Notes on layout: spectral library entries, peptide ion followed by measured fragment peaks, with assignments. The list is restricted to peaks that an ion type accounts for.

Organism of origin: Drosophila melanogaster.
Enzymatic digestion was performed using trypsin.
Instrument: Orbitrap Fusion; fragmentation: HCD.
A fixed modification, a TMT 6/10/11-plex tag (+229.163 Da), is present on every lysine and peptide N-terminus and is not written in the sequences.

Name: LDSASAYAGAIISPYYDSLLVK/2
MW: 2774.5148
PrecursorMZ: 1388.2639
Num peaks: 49
136.076 6 imm. Y
230.170 95 intact tag
233.128 11 internal PY-28
242.150 4 internal GAI
261.123 7 internal PY
314.207 5 internal IIS
315.259 16 a1
343.253 18 b1
348.155 5 internal SPY
366.129 6 internal YDS
376.275 99 y1
424.186 7 internal PYY
458.280 85 b2
475.343 60 y2
517.318 13 a3
527.301 4 b3-18
539.213 34 internal PYYD
545.312 45 b3
588.354 19 a4
588.427 50 y3
598.339 14 b4-18
616.349 53 b4
626.244 19 internal PYYDS
675.385 20 a5
685.371 7 b5-18
701.510 15 y4
703.382 62 b5
739.329 4 internal PYYDSL
746.422 27 a6
756.407 21 b6-18
774.418 100 b6
788.544 61 y5
903.572 10 y6
909.486 25 a7
937.482 82 b7
1008.519 58 b8
1065.541 59 b9
1066.632 12 y7
1108.583 14 a10
1118.569 5 b10-18
1136.577 89 b10
1249.661 64 b11
1326.748 44 y9
1362.742 21 b12
1413.781 28 y10
1431.765 12 b13-18
1449.776 16 b13
1526.861 6 y11
1768.016 4 y14
Est. probability: 99%

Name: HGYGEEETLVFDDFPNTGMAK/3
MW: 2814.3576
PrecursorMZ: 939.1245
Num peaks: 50
120.081 17 imm. F
212.103 16 internal PN
216.098 4 internal NT
230.170 38 intact tag
241.082 5 internal EE-18
259.092 5 internal EE
263.102 6 internal FD
313.150 7 internal PNT
339.234 5 a1
367.229 22 b1
376.275 38 y1
378.129 13 internal FDD
387.192 20 b5^2
424.250 10 b2
447.312 45 y2
451.713 32 b6^2
474.262 5 y7^2
507.229 5 b7-18^2
516.234 42 b7^2
557.753 100 b8-18^2
559.318 7 a3
566.758 38 b8^2
578.353 19 y3
587.313 22 b3
614.295 6 b9-18^2
623.300 4 b9^2
635.374 44 y4
644.335 12 b4
736.422 33 y5
745.382 8 a5
773.377 35 b5
833.437 5 y6-17
850.465 19 y6
874.425 7 a6
902.420 26 b6
929.508 5 y7-18
930.491 8 y7-17
947.517 74 y7
1003.467 7 a7
1031.462 26 b7
1094.585 8 y8
1104.514 7 a8
1114.499 26 b8-18
1132.509 24 b8
1209.612 5 y9
1217.599 9 a9
1227.583 7 b9-18
1245.594 19 b9
1344.662 9 b10
1721.782 4 b13
Est. probability: 99%

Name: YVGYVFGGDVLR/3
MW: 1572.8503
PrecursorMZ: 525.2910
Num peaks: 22
120.081 96 imm. F
136.076 35 imm. Y
158.092 6 y1-17
175.119 28 y1
205.097 6 internal FG
230.170 60 intact tag
271.176 7 y2-17
329.145 7 internal GGDV
365.238 7 a1
377.145 6 internal FGGD
387.271 27 y3
393.233 17 b1
464.307 6 a2
502.297 5 y4
549.322 94 b3
559.319 22 y5
616.340 91 y6
684.390 52 a4
712.386 100 b4
763.409 70 y7
783.459 9 a5
811.454 29 b5
Est. probability: 99%